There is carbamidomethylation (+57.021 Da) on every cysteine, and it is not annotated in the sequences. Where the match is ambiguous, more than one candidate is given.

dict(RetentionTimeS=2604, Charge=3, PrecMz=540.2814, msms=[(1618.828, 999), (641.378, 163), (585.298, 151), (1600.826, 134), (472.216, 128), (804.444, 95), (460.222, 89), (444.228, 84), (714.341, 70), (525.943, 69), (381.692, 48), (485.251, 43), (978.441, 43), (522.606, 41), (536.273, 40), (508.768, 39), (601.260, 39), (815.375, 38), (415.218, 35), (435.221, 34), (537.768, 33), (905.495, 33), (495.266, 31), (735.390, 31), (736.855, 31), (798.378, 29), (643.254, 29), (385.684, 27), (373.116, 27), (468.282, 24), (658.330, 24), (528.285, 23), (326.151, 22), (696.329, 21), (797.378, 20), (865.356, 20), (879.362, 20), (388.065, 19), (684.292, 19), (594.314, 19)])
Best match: GREEIETYLLMHK
P(correct): 0.99
Chemical formula: C71H115N19O22S
Theoretical neutral mass: 1617.8185 Da
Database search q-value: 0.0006
Measured neutral mass: 1617.822 Da
Identified fragments: 326.151 b3-NH3, 415.218 y3, 472.216 b4, 508.768 y8-H2O 2+, 537.768 b9-NH3 2+, 585.298 b5, 641.378 y5, 696.329 b6-H2O, 714.341 b6, 736.855 b12 2+, 797.378 b7-H2O, 798.378 b7-NH3, 804.444 y6, 815.375 b7, 905.495 y7, 978.441 b8, 1618.828 prec

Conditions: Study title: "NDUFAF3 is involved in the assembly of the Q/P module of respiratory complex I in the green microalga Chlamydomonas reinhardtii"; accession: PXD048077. The analysed material came from Chlamydomonas reinhardtii. Purified mitochondria lysed in DDM/Triton buffer; FLAG or Protein G (anti-TYKY) immunoprecipitation; eluates reduced, alkylated, trypsin digested; nanoElute 2 on Aurora C18 column, 70 min gradient, TIMS-TOF Pro 2, DDA. Experimental condition: material: purified mitochondria; extract: immunoprecipitation eluate. Digestion was done with trypsin. Spectra from Q Exactive.